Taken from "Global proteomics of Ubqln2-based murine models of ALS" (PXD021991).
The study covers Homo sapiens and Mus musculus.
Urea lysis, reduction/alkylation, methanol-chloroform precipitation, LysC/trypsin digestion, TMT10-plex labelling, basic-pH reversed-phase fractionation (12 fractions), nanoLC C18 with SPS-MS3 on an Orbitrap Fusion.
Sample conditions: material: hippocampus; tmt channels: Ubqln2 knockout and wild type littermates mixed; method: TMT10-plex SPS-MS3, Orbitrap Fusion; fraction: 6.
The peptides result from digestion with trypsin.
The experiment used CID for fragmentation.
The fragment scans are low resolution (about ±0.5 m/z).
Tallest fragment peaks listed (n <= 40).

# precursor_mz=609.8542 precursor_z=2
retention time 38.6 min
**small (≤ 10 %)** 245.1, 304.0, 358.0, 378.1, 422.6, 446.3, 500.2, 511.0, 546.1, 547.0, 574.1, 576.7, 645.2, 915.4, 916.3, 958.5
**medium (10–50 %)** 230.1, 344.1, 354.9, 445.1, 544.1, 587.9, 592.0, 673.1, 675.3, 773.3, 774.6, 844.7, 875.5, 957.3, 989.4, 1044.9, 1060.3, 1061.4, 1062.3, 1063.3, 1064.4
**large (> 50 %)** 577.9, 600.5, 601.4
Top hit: [+229.1629]-NTVTQALSR, confident, 99%
Mods: a TMT 6/10/11-plex tag on the N-terminus
Elemental formula: C48[13C]4H92N15[15N]O17
Monoisotopic mass: 1217.6931 Da
Error: +0.6 ppm
Explained intensity: 26%
Bonds covered: 6 of 8
Measured neutral mass: 1217.694 Da
Order not shown by the fragments: A6-L7, S8-R9
Assignments: 574.1 [y(5)]; 675.3 [y(6)]; 875.5 [y(8)]; 344.1 [b(1)]; 445.1 [b(2)]; 544.1 [b(3)]; 645.2 [b(4)]; 773.3 [b(5)]; 957.3 [b(7)]; 245.1 [y(2)-NH3]; 358.0 [y(3)-NH3]; 600.5 [parent-H2O(2+)]